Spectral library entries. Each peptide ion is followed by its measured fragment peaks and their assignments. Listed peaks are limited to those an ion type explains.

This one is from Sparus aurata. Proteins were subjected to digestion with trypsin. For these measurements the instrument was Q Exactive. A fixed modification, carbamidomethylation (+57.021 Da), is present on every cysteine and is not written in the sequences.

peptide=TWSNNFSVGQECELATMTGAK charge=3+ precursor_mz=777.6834
200.138 = 23.2 y2-H2O
201.122 = 23.1 y2-NH3
260.138 = 39.8 a2
275.169 = 24.7 y3
288.133 = 39.9 b2
315.128 = 18.0 int. GQE
376.216 = 49.1 y4
507.257 = 35.7 y5
679.341 = 100.0 y7
792.424 = 63.8 y8
819.336 = 14.9 b7-H2O
918.411 = 15.9 b8-H2O
921.467 = 47.1 y9
1081.487 = 46.3 y10
1210.535 = 30.3 y11
1395.615 = 17.1 y13
Confidence: 0.99

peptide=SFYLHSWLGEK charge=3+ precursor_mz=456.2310
102.055 = 3.8 immonium E
110.071 = 31.2 immonium H
120.080 = 36.5 immonium F
129.102 = 11.6 y1-H2O
130.086 = 10.4 y1-NH3
136.075 = 34.8 immonium Y
147.112 = 14.4 y1
159.091 = 1.3 immonium W
187.071 = 1.3 int. GE
207.112 = 100.0 a2
223.154 = 2.5 int. LH-CO
225.097 = 6.0 int. HS
235.107 = 6.5 b2
246.122 = 1.2 int. SW-CO
249.159 = 16.6 int. YL-CO
251.149 = 6.9 int. LH
258.144 = 4.1 y2-H2O
274.117 = 4.0 int. SW
276.154 = 2.5 y2
277.154 = 1.9 int. YL
283.143 = 6.7 int. FY-CO
300.154 = 1.1 int. LGE
311.138 = 3.6 int. FY
333.175 = 12.6 y3
338.180 = 1.2 int. LHS
411.176 = 2.5 int. HSW
414.212 = 7.6 int. YLH
419.712 = 9.7 y7-H2O²⁺
428.717 = 29.7 y7²⁺
446.259 = 8.1 y4
476.254 = 2.8 y8-H2O²⁺
485.259 = 6.1 y8²⁺
501.244 = 2.0 int. YLHS
524.259 = 2.9 int. LHSW
557.786 = 1.4 y9-H2O²⁺
566.790 = 7.8 y9²⁺
632.337 = 6.7 y5
640.324 = 1.6 y10²⁺
701.358 = 1.5 y6-H2O
719.368 = 23.7 y6
838.417 = 2.4 y7-H2O
856.427 = 15.6 y7
969.512 = 2.7 y8
Confidence: 0.99

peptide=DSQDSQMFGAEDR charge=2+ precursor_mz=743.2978
120.080 = 15.8 immonium F
129.065 = 16.4 int. GA
175.070 = 22.6 a2
175.118 = 68.5 y1
185.055 = 15.7 b2-H2O
198.086 = 11.6 int. SQ-H2O
203.065 = 21.5 b2
216.096 = 23.1 int. SQ
244.091 = 32.3 int. QD
290.144 = 34.0 y2
313.113 = 31.1 b3-H2O
314.096 = 13.5 b3-NH3
331.123 = 25.4 b3
419.186 = 12.1 y3
446.150 = 20.2 b4
490.223 = 14.5 y4
533.179 = 10.4 b5
547.244 = 97.1 y5
633.261 = 11.1 y11-H2O²⁺
694.311 = 100.0 y6
825.351 = 84.0 y7
936.381 = 13.5 y8-NH3
953.410 = 39.5 y8
1040.440 = 64.8 y9
1138.440 = 9.2 y10-NH3
1155.465 = 60.4 y10
Confidence: 0.99

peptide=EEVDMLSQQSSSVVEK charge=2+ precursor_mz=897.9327
129.102 = 75.8 y1-H2O
130.086 = 21.2 y1-NH3
147.112 = 51.9 y1
187.106 = 23.5 int. SV
215.102 = 49.3 int. VD
231.096 = 18.8 a2
258.144 = 14.0 y2-H2O
259.091 = 53.9 b2
276.154 = 18.2 y2
340.148 = 17.7 b3-H2O
375.221 = 18.5 y3
455.173 = 39.5 b4-H2O
473.186 = 20.0 b4
604.227 = 14.0 b5
648.352 = 13.0 y6
735.384 = 33.2 y7
863.441 = 11.2 y8
991.496 = 12.7 y9
1078.532 = 100.0 y10
1191.612 = 43.1 y11
1437.673 = 14.6 y13
Confidence: 0.90

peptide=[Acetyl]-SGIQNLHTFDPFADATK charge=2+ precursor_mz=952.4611
147.112 = 37.3 y1
221.127 = 17.6 int. TF-CO
228.133 = 9.6 int. NL
230.149 = 6.3 y2-H2O
243.107 = 15.1 int. QN
248.159 = 35.3 y2
249.122 = 8.4 int. TF
258.107 = 6.2 int. ADA
272.159 = 31.2 a3
288.118 = 7.6 int. DAT
300.154 = 38.9 b3
319.196 = 29.7 y3
356.191 = 11.4 int. IQN
428.213 = 13.2 b4
431.191 = 17.0 int. DPFA
434.223 = 20.9 y4
501.207 = 14.6 int. HTFD
502.226 = 7.1 int. PFADA
505.260 = 16.6 y5
542.255 = 27.8 b5
616.286 = 11.6 y11-H2O²⁺
625.294 = 7.8 y11²⁺
655.336 = 26.3 b6
731.370 = 7.4 y7-H2O
738.857 = 7.4 y13²⁺
749.379 = 100.0 y7
792.394 = 18.8 b7
864.405 = 8.9 y8
893.443 = 13.4 b8
943.456 = 14.3 precursor-H2O²⁺
943.947 = 24.9 precursor-NH3²⁺
1011.475 = 15.1 y9
1022.502 = 7.5 b9-H2O
1040.510 = 7.8 b9
1112.520 = 28.1 y10
1137.529 = 11.9 b10-H2O
1138.519 = 9.3 b10-NH3
1155.537 = 57.0 b10
1231.569 = 9.3 y11-H2O
1249.578 = 38.5 y11
1362.665 = 7.5 y12
1476.703 = 8.6 y13
1585.723 = 8.7 b14
Confidence: 0.99